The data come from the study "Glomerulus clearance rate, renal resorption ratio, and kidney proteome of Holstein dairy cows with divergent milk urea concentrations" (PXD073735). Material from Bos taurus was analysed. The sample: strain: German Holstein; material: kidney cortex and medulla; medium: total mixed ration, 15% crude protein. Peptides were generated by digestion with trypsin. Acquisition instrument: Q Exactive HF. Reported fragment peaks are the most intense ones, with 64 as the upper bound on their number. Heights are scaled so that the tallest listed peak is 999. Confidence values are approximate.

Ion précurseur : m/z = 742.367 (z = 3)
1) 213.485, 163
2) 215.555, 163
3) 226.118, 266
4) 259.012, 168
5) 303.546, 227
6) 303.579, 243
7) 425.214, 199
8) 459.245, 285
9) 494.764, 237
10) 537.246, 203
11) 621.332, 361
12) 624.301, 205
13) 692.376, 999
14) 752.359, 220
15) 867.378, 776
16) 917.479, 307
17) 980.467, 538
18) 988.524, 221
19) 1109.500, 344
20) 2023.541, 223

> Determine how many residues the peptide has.
19 residues.

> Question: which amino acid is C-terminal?
That is lysine (K).

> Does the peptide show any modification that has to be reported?
Nope.

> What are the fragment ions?
226.118,internal PQ
425.214,internal PQAQ
459.245,b8²⁺
494.764,b9²⁺
621.332,b5
624.301,y5
692.376,b6
752.359,y6
867.378,y7
917.479,b8
980.467,y8
988.524,b9
1109.500,y9

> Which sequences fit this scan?
LQEHLAPQAQEIDQSNEFK, 99%

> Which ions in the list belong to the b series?
b5, b6, b8 and b9.

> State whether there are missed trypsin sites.
Missed cleavages: none.

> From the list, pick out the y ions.
y5, y6, y7, y8 and y9.